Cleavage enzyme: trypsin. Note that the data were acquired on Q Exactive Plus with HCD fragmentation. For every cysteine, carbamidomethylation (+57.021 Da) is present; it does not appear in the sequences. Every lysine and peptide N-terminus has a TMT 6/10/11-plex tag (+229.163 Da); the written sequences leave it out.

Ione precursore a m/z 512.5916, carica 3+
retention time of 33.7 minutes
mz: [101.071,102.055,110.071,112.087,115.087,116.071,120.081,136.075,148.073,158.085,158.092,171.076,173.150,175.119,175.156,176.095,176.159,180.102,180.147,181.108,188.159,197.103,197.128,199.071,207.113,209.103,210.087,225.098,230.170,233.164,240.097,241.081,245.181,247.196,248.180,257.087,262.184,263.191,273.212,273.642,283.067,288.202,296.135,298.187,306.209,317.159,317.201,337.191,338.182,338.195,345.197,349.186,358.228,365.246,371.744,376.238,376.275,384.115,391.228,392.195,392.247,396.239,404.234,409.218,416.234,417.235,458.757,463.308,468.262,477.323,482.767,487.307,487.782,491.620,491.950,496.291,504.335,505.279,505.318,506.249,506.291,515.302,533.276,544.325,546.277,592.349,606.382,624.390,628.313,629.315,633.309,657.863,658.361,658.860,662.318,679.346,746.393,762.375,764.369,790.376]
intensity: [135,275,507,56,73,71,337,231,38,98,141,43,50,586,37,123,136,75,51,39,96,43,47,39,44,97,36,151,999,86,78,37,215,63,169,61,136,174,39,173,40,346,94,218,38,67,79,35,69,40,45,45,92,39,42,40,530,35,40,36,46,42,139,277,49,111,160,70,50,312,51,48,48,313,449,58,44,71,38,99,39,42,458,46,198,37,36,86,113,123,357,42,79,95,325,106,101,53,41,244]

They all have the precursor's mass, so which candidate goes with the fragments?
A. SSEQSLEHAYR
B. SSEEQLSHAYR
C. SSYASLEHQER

Candidate B, SSEEQLSHAYR. Matches (b and y ions) = 8 for A, 13 for B and 3 for C.

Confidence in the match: 99%
Explained peaks: {"230.170": "cleaved tag", "175.119": "y1", "110.071": "imm H", "533.276": "b3", "633.309": "y5", "662.318": "b4", "409.218": "y3", "102.055": "imm E", "790.376": "b5", "136.075": "imm Y", "546.277": "y4", "273.642": "y4++", "158.092": "y1-NH3", "404.234": "b2", "101.071": "imm Q", "746.393": "y6", "296.135": "int. SHA", "317.201": "b1", "505.279": "a3", "338.182": "y2", "317.159": "y5++", "112.087": "imm R-NH3", "376.238": "a2", "392.195": "y3-NH3"}